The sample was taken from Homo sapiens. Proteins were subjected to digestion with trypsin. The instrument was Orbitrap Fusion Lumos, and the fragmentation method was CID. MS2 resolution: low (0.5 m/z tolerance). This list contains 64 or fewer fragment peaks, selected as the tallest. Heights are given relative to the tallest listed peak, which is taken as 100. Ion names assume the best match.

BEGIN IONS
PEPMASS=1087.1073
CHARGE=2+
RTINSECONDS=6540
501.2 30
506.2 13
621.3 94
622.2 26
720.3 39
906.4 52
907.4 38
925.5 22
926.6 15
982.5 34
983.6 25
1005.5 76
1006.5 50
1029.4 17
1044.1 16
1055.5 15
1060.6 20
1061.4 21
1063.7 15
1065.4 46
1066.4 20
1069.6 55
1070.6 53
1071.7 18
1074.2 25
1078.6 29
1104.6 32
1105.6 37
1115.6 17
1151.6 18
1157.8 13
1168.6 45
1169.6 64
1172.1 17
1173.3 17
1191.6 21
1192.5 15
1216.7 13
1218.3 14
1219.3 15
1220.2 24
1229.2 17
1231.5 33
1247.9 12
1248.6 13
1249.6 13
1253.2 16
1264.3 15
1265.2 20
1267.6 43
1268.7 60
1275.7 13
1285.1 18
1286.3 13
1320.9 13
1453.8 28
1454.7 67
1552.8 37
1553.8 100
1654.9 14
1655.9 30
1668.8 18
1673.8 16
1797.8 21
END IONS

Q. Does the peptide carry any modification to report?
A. Yes. To be listed: a TMT 6/10/11-plex tag on the N-terminus.

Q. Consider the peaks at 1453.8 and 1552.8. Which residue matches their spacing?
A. The gap amounts to 99.0; the matching residue is valine (V) at residue mass 99.1.

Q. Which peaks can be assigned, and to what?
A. 501.2 [y4]; 925.5 [y8]; 982.5 [y9]; 1069.6 [y10]; 1168.6 [y11]; 1267.6 [y12]; 1453.8 [y13]; 1552.8 [y14]; 506.2 [b2]; 621.3 [b3]; 720.3 [b4]; 906.4 [b5]; 1005.5 [b6]; 1104.6 [b7]; 1191.6 [b8]; 1248.6 [b9]; 1151.6 [y11-NH3]; 1654.9 [b13-H2O]; 622.2 [b3 M+1]; 907.4 [b5 M+1]; 926.6 [y8 M+1]; 983.6 [y9 M+1]; 1006.5 [b6 M+1]; 1192.5 [b8 M+1]

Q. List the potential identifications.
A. [+229.1629]-FEDVWVVSGPLTLPQTR
Conf.: 0.99
Competing matches: none in contention

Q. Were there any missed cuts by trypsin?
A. No site was missed.

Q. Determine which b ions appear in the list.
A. b2, b3, b4, b5, b6, b7, b8 and b9.